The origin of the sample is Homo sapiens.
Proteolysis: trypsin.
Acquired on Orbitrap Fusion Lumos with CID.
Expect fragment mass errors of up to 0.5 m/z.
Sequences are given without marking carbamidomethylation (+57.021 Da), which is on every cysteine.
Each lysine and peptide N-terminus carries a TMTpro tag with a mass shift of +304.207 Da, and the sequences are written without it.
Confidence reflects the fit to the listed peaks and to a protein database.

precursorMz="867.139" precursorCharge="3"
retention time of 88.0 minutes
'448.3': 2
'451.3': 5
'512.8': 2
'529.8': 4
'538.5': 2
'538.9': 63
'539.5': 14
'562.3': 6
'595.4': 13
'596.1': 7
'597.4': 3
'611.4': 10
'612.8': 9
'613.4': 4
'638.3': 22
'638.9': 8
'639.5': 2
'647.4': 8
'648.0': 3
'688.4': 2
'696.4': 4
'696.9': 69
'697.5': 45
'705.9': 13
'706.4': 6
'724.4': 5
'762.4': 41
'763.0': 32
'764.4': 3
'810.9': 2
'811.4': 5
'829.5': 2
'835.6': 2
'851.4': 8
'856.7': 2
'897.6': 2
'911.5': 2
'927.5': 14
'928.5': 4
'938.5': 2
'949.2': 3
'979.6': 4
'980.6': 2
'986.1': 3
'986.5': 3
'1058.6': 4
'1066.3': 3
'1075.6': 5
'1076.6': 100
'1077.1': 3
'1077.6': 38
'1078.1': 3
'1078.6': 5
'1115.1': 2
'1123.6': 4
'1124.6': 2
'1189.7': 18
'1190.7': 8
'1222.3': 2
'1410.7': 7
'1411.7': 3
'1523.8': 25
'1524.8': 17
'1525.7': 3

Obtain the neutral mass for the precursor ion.
The expression (m/z − 1.00728) × 3 evaluates to 2598.395 Da.

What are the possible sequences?
1) ACLDYPVTSVLPPASLCK 0.99

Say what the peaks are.
y1 = 451.3 | y2 = 611.4 | y3 = 724.4 | y4 = 811.4 | y6 = 979.6 | y7 = 1076.6 | y7(2+) = 538.9 | y8 = 1189.7 | y8(2+) = 595.4 | b4 = 764.4 | b5 = 927.5 | b7 = 1123.6 | b8(2+) = 612.8 | b10 = 1410.7 | b10(2+) = 705.9 | b11 = 1523.8 | b11(2+) = 762.4 | b12(2+) = 810.9 | y7-H2O = 1058.6 | b9-H2O(2+) = 647.4 | b10-H2O(2+) = 696.9 | b16-H2O(2+) = 986.1 | b5 13C = 928.5 | y6 13C = 980.6 | b7 13C = 1124.6 | y8 13C = 1190.7 | b10 13C = 1411.7 | b11 13C = 1524.8

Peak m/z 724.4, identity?
The identity of the m/z 724.4 peak is y3: the last 3 residues (LCK), charge 1+.

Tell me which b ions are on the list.
b4, b5, b7, b8, b10, b11 and b12.

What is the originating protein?
Pituitary tumor-transforming gene 1 protein-interacting protein (PTTG1IP, P53801), residues 65 to 82.

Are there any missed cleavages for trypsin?
None present.